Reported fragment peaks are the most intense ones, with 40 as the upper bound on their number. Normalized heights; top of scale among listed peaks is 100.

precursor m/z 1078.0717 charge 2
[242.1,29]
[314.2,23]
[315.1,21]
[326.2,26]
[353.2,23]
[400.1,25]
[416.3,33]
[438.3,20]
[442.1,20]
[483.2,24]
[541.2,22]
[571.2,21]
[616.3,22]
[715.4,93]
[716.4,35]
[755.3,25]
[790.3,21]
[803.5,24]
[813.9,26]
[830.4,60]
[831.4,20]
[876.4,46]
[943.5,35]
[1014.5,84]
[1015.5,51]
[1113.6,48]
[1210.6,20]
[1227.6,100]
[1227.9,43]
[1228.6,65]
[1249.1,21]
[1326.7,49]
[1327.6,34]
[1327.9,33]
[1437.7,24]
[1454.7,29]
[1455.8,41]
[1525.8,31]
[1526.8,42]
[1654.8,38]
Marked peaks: b3 = 242.1 | y3 = 416.3 | b6-H2O = 483.2 | y5 = 616.3 | y6 = 715.4 | y6 isotope = 716.4 | y7 = 830.4 | y7 isotope = 831.4 | y8 = 943.5 | y9 = 1014.5 | y9 isotope = 1015.5 | y10 = 1113.6 | y11-NH3 = 1210.6 | y11 = 1227.6 | y12 = 1326.7 | y12 isotope = 1327.6 | y13-NH3 = 1437.7 | y13 = 1454.7 | y14 = 1525.8 | y15 = 1654.8
Suggested sequence: LGASTAEAQVNVAIDVAEQIR
How sure: firm
Alternative assignments: none found
Modifications: none
Precursor mass error: +0.4 ppm
Explained intensity: 59%
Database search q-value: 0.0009
Taxon: Trichodesmium erythraeum

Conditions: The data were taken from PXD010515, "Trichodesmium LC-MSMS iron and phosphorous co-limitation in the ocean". The sample analysed here came from Trichodesmium erythraeum IMS101. Proteins were proteolysed with trypsin. Instrument for these spectra: Orbitrap Fusion. Fragment masses are of low resolution, good to about 0.5 m/z.